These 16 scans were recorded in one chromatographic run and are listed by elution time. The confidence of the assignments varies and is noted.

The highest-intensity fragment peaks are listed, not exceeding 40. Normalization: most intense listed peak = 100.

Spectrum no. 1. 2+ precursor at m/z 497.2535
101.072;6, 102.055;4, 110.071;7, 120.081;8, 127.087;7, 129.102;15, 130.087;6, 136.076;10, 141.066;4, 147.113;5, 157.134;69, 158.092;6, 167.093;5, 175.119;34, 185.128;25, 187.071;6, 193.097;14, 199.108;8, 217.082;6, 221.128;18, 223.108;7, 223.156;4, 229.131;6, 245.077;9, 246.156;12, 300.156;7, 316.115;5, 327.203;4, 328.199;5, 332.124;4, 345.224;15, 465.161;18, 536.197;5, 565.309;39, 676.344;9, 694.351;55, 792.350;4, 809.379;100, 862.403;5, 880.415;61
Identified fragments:
- 175.12: y1
- 246.16: y2
- 345.22: y3
- 694.35: y5
- 809.38: y6
- 880.42: y7
- 185.13: b2
- 300.16: b3
- 158.09: y1-NH3
- 229.13: y2-NH3
- 328.20: y3-NH3
- 676.34: y5-H2O
- 792.35: y6-NH3
- 862.40: y7-H2O
- 157.13: a2
- 187.07: int. AD
- 465.16: int. DE[+57.0215]Y
- 536.20: int. ADE[+57.0215]Y
- 136.08: Y immonium
Suggested sequence: LADE[+57.0215]YVAR, probability 45% / IADE[+57.0215]YVAR, probability 10% / something else, probability 45%

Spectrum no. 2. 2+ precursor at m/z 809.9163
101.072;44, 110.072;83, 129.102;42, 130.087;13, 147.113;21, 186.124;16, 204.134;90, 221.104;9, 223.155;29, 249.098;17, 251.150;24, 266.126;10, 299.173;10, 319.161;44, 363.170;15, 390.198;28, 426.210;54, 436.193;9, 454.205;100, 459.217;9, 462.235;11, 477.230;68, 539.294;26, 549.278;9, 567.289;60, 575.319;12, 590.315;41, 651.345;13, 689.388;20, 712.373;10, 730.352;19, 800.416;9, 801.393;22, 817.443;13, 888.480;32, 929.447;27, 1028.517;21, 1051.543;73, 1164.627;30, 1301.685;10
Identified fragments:
- 147.11: y1
- 204.13: y2
- 319.16: y3
- 390.20: y4
- 477.23: y5
- 590.32: y6
- 689.39: y7
- 817.44: y8
- 888.48: y9
- 1051.54: y10
- 1164.63: y11
- 1301.69: y12
- 651.35: y12++
- 454.21: b4
- 567.29: b5
- 730.35: b6
- 801.39: b7
- 929.45: b8
- 1028.52: b9
- 129.10: y1-H2O
- 130.09: y1-NH3
- 186.12: y2-H2O
- 459.22: y5-H2O
- 436.19: b4-H2O
- 549.28: b5-H2O
- 426.21: a4
- 539.29: a5
- 800.42: precursor-H2O++
- 223.16: int. HI-CO
- 251.15: int. HI
- 266.13: int. QH
- 299.17: int. AQV
- 363.17: int. YAQ
- 462.24: int. YAQV
- 101.07: Q immonium
- 110.07: H immonium
Suggested sequence: TSQHIYAQVLSADGK selected as M+1, probability 99%
Intensity explained: 96%
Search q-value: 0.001
Residues whose order the peaks leave open: T1-Q3

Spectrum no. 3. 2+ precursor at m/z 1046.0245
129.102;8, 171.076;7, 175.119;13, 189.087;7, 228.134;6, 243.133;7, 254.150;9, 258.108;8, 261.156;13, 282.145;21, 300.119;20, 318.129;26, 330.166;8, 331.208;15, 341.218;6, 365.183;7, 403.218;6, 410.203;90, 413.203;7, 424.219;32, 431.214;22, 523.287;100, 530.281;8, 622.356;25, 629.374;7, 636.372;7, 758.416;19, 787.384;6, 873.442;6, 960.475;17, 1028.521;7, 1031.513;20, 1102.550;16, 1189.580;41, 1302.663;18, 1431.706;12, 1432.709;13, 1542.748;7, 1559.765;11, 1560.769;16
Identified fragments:
- 175.12: y1
- 331.21: y3
- 629.37: y6
- 758.42: y7
- 873.44: y8
- 960.48: y9
- 1031.51: y10
- 1102.55: y11
- 1189.58: y12
- 1302.66: y13
- 1431.71: y14
- 1559.77: y15
- 189.09: b2
- 318.13: b3
- 431.21: b4
- 530.28: b5
- 787.38: b7
- 1542.75: y15-NH3
- 171.08: b2-H2O
- 300.12: b3-H2O
- 413.20: b4-H2O
- 403.22: a4
- 228.13: int. VQ
- 243.13: int. EL
- 258.11: int. QE
- 330.17: int. SEL
- 341.22: int. LVQ
- 1432.71: y14 13C
- 1560.77: y15 13C
Suggested sequence: TSELVQEISAASDEQAVGVR selected as M+2, probability 99%
Intensity explained: 54%
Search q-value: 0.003
Residues whose order the peaks leave open: T1-S2, Q15-V17, G18-V19

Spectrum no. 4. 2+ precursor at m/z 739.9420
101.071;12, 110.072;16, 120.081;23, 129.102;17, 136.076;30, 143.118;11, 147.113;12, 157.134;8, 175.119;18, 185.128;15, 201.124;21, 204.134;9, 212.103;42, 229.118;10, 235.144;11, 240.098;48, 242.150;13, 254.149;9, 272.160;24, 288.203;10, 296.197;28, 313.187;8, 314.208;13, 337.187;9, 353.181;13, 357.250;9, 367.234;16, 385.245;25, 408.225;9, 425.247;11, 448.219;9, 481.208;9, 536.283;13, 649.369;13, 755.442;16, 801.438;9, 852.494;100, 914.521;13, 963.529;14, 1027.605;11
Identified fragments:
- 147.11: y1
- 204.13: y2
- 755.44: y8
- 852.49: y9
- 201.12: b2
- 314.21: b3
- 385.25: b4
- 129.10: y1-H2O
- 963.53: y10-NH3
- 296.20: b3-H2O
- 367.23: b4-H2O
- 357.25: a4
- 254.15: int. SLA-H2O
- 272.16: int. SLA
- 313.19: int. ALQ
- 337.19: int. PPAA
- 408.23: int. PPAAA
- 536.28: int. PPAAAQ
- 101.07: Q immonium
Suggested sequence: LSLALQPPAAAQLGK selected as M+1, probability 99%
Intensity explained: 51%
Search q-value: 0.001
Residues whose order the peaks leave open: L1-S2, L5-Q6, P8-L13

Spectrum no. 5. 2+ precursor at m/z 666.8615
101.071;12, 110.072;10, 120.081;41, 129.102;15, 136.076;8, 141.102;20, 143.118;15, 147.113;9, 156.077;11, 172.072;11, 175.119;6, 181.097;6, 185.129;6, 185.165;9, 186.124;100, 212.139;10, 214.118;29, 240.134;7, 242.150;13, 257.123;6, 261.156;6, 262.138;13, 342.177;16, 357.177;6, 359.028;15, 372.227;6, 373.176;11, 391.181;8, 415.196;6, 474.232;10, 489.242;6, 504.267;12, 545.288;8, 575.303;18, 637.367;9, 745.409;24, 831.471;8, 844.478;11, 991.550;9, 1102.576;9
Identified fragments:
- 147.11: y1
- 262.14: y2
- 391.18: y3
- 504.27: y4
- 575.30: y5
- 745.41: y7
- 844.48: y8
- 991.55: y9
- 214.12: b2
- 342.18: b3
- 489.24: b4
- 129.10: y1-H2O
- 373.18: y3-H2O
- 1102.58: y10-NH3
- 186.12: a2
- 185.13: int. IA
- 242.15: int. GIA
- 101.07: Q immonium
- 120.08: F immonium
Suggested sequence: [+57.0215]-GVQFVGIALEDK, probability 75% / something else, probability 25%

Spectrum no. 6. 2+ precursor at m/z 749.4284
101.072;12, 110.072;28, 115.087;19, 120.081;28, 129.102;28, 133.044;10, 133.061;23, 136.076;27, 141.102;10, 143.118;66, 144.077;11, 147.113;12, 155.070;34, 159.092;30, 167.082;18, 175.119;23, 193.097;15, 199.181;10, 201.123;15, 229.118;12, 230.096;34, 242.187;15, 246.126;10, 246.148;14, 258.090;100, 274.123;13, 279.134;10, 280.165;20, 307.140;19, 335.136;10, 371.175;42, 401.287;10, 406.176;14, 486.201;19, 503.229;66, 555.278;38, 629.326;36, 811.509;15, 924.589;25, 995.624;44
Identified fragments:
- 133.06: y1
- 246.15: y2
- 406.18: y3
- 503.23: y4
- 811.51: b9
- 924.59: b10
- 995.62: b11
- 229.12: y2-NH3
- 486.20: y4-NH3
- 371.18: int. PC[+57.0215]L
- 133.04: C(cam) immonium
Suggested sequence: KVAILTAGGLAPC[+57.0215]LN, probability 90%
Intensity explained: 29%
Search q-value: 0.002
Residues whose order the peaks leave open: K1-G9

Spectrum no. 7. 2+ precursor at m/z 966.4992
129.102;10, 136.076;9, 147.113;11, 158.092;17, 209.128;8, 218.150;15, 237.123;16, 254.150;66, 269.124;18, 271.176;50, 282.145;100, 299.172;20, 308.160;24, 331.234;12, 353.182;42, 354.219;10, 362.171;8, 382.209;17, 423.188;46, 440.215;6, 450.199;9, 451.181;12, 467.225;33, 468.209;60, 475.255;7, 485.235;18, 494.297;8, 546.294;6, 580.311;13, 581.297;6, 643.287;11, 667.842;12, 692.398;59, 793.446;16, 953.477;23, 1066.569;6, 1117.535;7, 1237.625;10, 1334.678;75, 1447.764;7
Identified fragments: none made
Suggested sequence: no peptide assigned

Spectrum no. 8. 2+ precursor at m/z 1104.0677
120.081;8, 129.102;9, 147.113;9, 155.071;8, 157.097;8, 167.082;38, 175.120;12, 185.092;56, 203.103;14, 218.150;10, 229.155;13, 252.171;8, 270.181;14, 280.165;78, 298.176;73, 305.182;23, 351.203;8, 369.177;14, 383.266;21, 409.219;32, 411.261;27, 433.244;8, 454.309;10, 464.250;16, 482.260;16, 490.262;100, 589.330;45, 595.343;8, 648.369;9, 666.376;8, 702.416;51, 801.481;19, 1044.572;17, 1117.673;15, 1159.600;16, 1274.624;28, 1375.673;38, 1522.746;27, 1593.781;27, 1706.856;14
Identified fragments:
- 147.11: y1
- 218.15: y2
- 305.18: y3
- 433.24: y4
- 490.26: y5
- 589.33: y6
- 702.42: y7
- 801.48: y8
- 1044.57: y10
- 1159.60: y11
- 1274.62: y12
- 1375.67: y13
- 1522.75: y14
- 1593.78: y15
- 1706.86: y16
- 203.10: b2
- 129.10: y1-H2O
- 185.09: b2-H2O
- 369.18: b4-H2O
- 482.26: b5-H2O
- 595.34: b6-H2O
- 666.38: b7-H2O
- 157.10: int. VG
- 270.18: int. LVG
- 280.17: int. PSI-H2O
- 298.18: int. PSI
- 411.26: int. PSII
- 120.08: F immonium
Suggested sequence: TTPSIIAFTN[+0.9840]DNEVLVGQSAK selected as M+1, probability 90%
Intensity explained: 80%
Residues whose order the peaks leave open: P3-I5, N12-E13

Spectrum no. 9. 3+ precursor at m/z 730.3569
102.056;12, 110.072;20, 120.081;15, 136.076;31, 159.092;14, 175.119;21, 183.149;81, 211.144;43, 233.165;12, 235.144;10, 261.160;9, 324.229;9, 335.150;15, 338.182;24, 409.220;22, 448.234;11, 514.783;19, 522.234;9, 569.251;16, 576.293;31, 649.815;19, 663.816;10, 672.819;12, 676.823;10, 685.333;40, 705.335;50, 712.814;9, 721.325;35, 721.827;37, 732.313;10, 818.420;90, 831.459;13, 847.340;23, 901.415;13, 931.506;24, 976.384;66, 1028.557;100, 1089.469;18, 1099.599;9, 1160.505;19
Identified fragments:
- 175.12: y1
- 335.15: y2
- 448.23: y3
- 576.29: y4
- 705.34: y5
- 818.42: y6
- 931.51: y7
- 1028.56: y8
- 514.78: y8++
- 1099.60: y9
- 338.18: b3
- 409.22: b4
- 569.25: b5
- 732.31: b6
- 847.34: b7
- 976.38: b8
- 1089.47: b9
- 1160.51: b10
- 676.82: b12-H2O++
- 183.15: int. PI-CO
- 211.14: int. PI
- 324.23: int. PIL
- 102.06: E immonium
- 110.07: H immonium
- 136.08: Y immonium
Suggested sequence: SLHAC[+57.0215]YDELAPILEQLC[+57.0215]R selected as M+1, probability 99%
Intensity explained: 75%
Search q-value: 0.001
Residues whose order the peaks leave open: S1-H3

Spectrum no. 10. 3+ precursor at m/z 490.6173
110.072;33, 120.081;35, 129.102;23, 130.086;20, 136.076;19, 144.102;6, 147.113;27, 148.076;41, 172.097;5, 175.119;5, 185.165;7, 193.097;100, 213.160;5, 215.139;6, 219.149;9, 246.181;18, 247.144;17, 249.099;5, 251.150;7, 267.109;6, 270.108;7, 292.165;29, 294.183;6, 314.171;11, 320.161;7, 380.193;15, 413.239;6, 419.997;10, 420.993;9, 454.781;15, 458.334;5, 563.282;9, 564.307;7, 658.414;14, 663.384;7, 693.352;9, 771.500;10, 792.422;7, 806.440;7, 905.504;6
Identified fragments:
- 147.11: y1
- 246.18: y2
- 458.33: y4
- 658.41: y6
- 771.50: y7
- 454.78: y8++
- 320.16: b2
- 129.10: y1-H2O
- 130.09: y1-NH3
- 193.10: a1
- 292.17: a2
- 185.17: int. VL-CO
- 213.16: int. VL
- 249.10: int. EH-H2O
- 251.15: int. HL
- 267.11: int. EH
- 314.17: int. LAE
- 380.19: int. LEH
- 413.24: int. AELV
- 110.07: H immonium
- 136.08: Y immonium
Suggested sequence: [+57.0215]-YVLEHLAELVVK, probability 70% / something else, probability 30%

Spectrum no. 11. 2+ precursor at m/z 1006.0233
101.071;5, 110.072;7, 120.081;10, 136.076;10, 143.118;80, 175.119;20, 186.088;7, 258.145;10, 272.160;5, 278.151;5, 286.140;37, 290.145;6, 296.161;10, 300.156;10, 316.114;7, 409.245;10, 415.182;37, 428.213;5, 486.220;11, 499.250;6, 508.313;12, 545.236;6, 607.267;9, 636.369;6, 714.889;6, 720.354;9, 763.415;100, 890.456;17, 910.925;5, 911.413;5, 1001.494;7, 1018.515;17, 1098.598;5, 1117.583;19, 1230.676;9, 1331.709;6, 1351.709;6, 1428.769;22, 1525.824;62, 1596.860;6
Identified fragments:
- 175.12: y1
- 290.15: y2
- 607.27: y5
- 720.35: y6
- 890.46: y8
- 1018.52: y9
- 1117.58: y10
- 1230.68: y11
- 1331.71: y12
- 1428.77: y13
- 714.89: y13++
- 1525.82: y14
- 763.42: y14++
- 1596.86: y15
- 286.14: b2
- 415.18: b3
- 486.22: b4
- 1001.49: y9-NH3
- 143.12: a1
- 258.15: a2
- 186.09: int. QG
- 278.15: int. PPT-H2O
- 296.16: int. PPT
- 316.11: int. DEA
- 409.25: int. PPTL
- 508.31: int. PPTLV
- 636.37: int. PPTLVQ
- 101.07: Q immonium
Suggested sequence: [+57.0215]-LDEAPPTLVQGLLSTEDR, probability 65% / LD[+57.0215]EAPPTLVQGLLSTEDR, probability 5% / something else, probability 30%

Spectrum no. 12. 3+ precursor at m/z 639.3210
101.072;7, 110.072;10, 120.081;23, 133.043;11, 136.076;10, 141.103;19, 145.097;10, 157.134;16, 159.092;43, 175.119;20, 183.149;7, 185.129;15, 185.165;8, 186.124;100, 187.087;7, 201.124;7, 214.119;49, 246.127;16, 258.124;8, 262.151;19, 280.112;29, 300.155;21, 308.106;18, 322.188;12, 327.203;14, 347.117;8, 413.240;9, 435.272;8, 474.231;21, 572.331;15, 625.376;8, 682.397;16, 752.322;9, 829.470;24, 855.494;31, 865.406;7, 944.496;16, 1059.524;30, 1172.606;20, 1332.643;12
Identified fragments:
- 175.12: y1
- 322.19: y2
- 435.27: y3
- 572.33: y4
- 829.47: y7
- 944.50: y8
- 1059.52: y9
- 1172.61: y10
- 1332.64: y11
- 214.12: b2
- 327.20: b3
- 186.12: a2
- 157.13: int. LA-CO
- 185.13: int. LA
- 201.12: int. SI
- 258.12: int. AW
- 347.12: int. WC[+57.0215]
- 110.07: H immonium
- 120.08: F immonium
- 133.04: C(cam) immonium
- 159.09: W immonium
Suggested sequence: [+57.0215]-GVLAWC[+57.0215]LDDGSIHLFR, probability 70% / something else, probability 30%

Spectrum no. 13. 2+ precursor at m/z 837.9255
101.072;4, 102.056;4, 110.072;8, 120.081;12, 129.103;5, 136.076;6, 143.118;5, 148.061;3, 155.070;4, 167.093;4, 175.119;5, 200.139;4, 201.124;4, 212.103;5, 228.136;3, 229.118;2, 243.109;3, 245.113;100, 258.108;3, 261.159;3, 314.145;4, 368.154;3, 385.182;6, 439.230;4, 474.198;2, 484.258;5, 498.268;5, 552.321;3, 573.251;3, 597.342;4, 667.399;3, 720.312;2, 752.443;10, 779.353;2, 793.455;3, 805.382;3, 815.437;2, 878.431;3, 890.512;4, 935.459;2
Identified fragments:
- 148.06: y1
- 245.11: y2
- 484.26: b6
- 597.34: b7
- 815.44: b9
- 129.10: a2
- 201.12: int. SI
- 229.12: int. ID
- 243.11: int. GGQ
- 258.11: int. AEG
- 261.16: int. IF
- 314.15: int. GGQA
- 101.07: Q immonium
- 102.06: E immonium
- 120.08: F immonium
Suggested sequence: VGGQAAIFAEGSIDLPE selected as M+1, probability 65% / something else, probability 35%

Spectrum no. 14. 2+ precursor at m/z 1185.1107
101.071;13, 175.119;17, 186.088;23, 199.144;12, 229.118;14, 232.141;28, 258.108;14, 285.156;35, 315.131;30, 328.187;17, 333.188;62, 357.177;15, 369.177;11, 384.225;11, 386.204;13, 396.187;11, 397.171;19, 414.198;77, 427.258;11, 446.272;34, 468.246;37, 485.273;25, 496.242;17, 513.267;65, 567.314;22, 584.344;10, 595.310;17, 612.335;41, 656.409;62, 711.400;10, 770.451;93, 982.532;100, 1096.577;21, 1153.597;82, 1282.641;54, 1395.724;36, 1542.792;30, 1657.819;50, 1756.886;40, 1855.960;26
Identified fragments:
- 175.12: y1
- 232.14: y2
- 333.19: y3
- 446.27: y4
- 656.41: y6
- 770.45: y7
- 982.53: y9
- 1096.58: y10
- 1153.60: y11
- 1282.64: y12
- 1395.72: y13
- 1542.79: y14
- 1657.82: y15
- 1756.89: y16
- 1855.96: y17
- 285.16: b3
- 414.20: b4
- 513.27: b5
- 612.34: b6
- 711.40: b7
- 396.19: b4-H2O
- 397.17: b4-NH3
- 496.24: b5-NH3
- 595.31: b6-NH3
- 386.20: a4
- 485.27: a5
- 584.34: a6
- 186.09: int. GQ
- 199.14: int. VV
- 229.12: int. EV
- 258.11: int. QE
- 315.13: int. GQE
- 328.19: int. EVV
- 357.18: int. QEV
- 427.26: int. EVVV
- 101.07: Q immonium
Suggested sequence: VGQEVVVDFLEGNPDNPIITGR selected as M+1, probability 99%
Intensity explained: 94%
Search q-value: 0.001
Residues whose order the peaks leave open: V1-Q3, P14-D15, P17-I18

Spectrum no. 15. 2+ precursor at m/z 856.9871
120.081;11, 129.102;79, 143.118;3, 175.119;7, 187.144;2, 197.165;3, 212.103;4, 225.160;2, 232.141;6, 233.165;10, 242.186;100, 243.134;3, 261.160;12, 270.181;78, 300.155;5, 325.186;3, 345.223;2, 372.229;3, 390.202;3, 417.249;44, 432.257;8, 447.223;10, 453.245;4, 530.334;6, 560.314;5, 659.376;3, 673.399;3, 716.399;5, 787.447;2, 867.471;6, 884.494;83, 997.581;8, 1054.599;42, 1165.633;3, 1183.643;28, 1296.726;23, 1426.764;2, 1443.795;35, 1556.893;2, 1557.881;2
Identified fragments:
- 175.12: y1
- 232.14: y2
- 345.22: y3
- 432.26: y4
- 560.31: y5
- 673.40: y6
- 787.45: y7
- 884.49: y8
- 997.58: y9
- 1054.60: y10
- 1183.64: y11
- 1296.73: y12
- 1443.80: y13
- 1556.89: y14
- 270.18: b2
- 417.25: b3
- 530.33: b4
- 659.38: b5
- 716.40: b6
- 867.47: y8-NH3
- 1165.63: y11-H2O
- 1426.76: y13-NH3
- 129.10: a1
- 242.19: a2
- 212.10: int. PN
- 233.17: int. LF-CO
- 243.13: int. LE
- 261.16: int. LF
- 300.16: int. LEG
- 325.19: int. LPN
- 390.20: int. FLE
- 447.22: int. FLEG
- 453.25: int. PNLQ
- 120.08: F immonium
Suggested sequence: [+43.0058]-ILFLEGLPNLQSLGR, probability 85% / something else, probability 15%
Intensity explained: 98%
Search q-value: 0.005
Residues whose order the peaks leave open: none

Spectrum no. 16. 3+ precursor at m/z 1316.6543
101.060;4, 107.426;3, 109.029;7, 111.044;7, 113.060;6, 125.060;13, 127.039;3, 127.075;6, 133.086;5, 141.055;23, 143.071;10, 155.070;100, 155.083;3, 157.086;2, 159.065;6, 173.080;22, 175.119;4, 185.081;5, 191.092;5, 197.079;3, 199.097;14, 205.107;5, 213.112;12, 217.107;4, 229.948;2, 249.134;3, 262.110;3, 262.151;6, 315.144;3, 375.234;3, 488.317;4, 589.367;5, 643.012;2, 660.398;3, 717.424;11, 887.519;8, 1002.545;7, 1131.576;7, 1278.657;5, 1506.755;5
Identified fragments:
- 175.12: y1
- 262.15: y2
- 375.23: y3
- 488.32: y4
- 589.37: y5
- 660.40: y6
- 717.42: y7
- 887.52: y9
- 1002.55: y10
- 1278.66: y12
- 1506.76: y14
- 315.14: b2
Suggested sequence: WQFLNADGDLEVNIGDEIEVALDLFEDGLGATLLSR, probability 90%
Intensity explained: 18%
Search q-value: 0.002
Residues whose order the peaks leave open: W1-Q2, F3-L22, D23-L24, F25-E26, G28-L29

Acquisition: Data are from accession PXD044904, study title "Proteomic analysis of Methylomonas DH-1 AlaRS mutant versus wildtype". The sample is from Methylomonas sp. Experimental condition: strain: DH-1; material: cells; medium: nitrate mineral salts medium with 20% methane. Proteins were cut into peptides with trypsin. These are HCD spectra acquired on Q Exactive Plus.